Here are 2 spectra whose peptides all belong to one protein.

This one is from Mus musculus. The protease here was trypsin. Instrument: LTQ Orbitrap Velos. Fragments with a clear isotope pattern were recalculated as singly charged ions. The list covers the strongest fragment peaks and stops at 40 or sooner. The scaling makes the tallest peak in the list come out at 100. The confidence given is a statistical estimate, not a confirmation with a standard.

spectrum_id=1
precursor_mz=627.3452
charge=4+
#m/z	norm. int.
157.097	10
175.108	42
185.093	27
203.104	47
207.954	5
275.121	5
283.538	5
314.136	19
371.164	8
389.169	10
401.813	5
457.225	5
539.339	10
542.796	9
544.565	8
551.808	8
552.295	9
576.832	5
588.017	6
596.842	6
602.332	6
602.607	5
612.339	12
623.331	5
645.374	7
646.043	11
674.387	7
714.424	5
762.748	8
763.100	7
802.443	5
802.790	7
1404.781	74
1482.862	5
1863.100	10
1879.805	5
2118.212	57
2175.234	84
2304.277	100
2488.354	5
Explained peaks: 539.339: y5++, 1404.781: y8+, 588.017: y9+++, 1863.100: y10+, 645.374: y11+++, 674.387: y12+++, 2118.212: y13+, 2175.234: y14+, 544.565: y14++++, 2304.277: y15+, 802.443: y16+++, 203.104: b2+, 389.169: b4+, 551.808: b9++, 185.093: b2-H2O+, 314.136: b3-H2O+, 542.796: b9-H2O++, 175.108: a2+
Peptide: TTEGPSATK[TMT6plex]PDDK[TMT6plex]EQSK[TMT6plex]
Certainty: 99%
Runners-up: -

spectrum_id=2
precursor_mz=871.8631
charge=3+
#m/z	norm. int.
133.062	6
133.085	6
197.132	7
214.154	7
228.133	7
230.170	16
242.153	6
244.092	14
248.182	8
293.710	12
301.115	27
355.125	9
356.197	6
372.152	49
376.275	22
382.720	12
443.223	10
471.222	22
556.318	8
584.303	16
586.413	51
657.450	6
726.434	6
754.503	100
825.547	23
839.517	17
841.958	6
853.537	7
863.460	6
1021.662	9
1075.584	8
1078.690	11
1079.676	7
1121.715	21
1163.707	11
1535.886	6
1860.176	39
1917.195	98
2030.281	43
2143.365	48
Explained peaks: 376.275: y1+, 586.413: y3+, 293.710: y3++, 657.450: y4+, 754.503: y5+, 825.547: y6+, 1021.662: y8+, 1078.690: y9+, 1860.176: y14+, 1917.195: y15+, 2030.281: y16+, 2143.365: y17+, 1121.715: y18++, 244.092: b2+, 301.115: b3+, 372.152: b4+, 471.222: b5+, 584.303: b6+, 355.125: b4-NH3+, 443.223: a5+, 228.133: int. GAV, 839.517: int. PVK[TMT6plex]DLG, 230.170: intact tag
Peptide: DQGAVLLGPVK[TMT6plex]DLGPVAPAPIK[TMT6plex]
Certainty: 99%
Runners-up: -

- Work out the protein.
  Microtubule-associated protein 6 (Map6, Q7TSJ2).

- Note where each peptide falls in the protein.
  TTEGPSATKPDDKEQSK (541-557), DQGAVLLGPVKDLGPVAPAPIK (641-662).

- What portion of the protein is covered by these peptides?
  39/906 residues (4%).